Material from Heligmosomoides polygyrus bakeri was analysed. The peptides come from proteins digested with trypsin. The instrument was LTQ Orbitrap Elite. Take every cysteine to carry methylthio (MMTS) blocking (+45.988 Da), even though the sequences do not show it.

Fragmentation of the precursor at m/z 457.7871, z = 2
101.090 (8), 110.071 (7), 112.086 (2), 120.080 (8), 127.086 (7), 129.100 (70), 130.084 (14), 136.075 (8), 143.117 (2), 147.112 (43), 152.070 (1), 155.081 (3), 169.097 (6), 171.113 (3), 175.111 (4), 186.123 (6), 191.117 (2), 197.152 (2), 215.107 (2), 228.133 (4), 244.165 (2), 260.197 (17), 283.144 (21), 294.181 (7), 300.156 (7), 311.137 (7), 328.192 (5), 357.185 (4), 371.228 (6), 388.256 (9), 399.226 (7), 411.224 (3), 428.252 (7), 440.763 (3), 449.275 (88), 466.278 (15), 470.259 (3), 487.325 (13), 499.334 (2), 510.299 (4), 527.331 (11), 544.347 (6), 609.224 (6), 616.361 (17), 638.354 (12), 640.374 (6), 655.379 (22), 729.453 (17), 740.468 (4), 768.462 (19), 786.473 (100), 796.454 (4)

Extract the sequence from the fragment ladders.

The precursor's neutral mass is 913.560 Da, given m/z 457.7871 and charge 2+.

Reading from the C-terminal end, the y series starts at water plus a proton (19.018):
y1 147.112: +128.094 = K
y2 260.197: +113.085 = L/I
y3 388.256: +128.059 = Q
y4 487.325: +99.069 = V
y5 616.361: +129.036 = E
y6 729.453: +113.092 = L/I
y7 786.473: +57.020 = G
From the last y ion to the intact peptide (MH+): 128.09 = K

The b-ion series, read from the N-terminus, with a start of 1.007 (one proton):
b2 186.123: +185.116 = a gap (could be G + K, in either order)
b4 428.252: +242.129 = a gap (could be E + L/I, or K + N, in either order)
b6 655.379: +227.127 = a gap (could be A + R, or L/I + N, or Q + V, in either order)
b7 768.462: +113.083 = L/I
Delta (MH+ - H2O - last b): 128.09 = K

The matched peptide reads KGLEVQIK and has a calculated mass of 913.560 Da. The mass differences alone cannot distinguish L from I.

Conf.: 0.99
Labelled peaks: 130.084 y_1-NH3+; 143.117 internal-GL-CO; 147.112 y_1+; 169.097 b_2-NH3+; 171.113 internal-GL; 186.123 b_2+; 228.133 internal-VQ; 244.165 y_4++; 260.197 y_2+; 300.156 internal-GLE; 328.192 b_6++; 371.228 y_3-NH3+; 388.256 y_3+; 399.226 internal-GLEV; 411.224 b_4-NH3+; 428.252 b_4+; 449.275 p-NH3++; 470.259 internal-LEVQ; 487.325 y_4+; 510.299 b_5-NH3+; 616.361 y_5+; 638.354 b_6-NH3+; 655.379 b_6+; 729.453 y_6+; 740.468 a_7+; 768.462 b_7+; 786.473 y_7+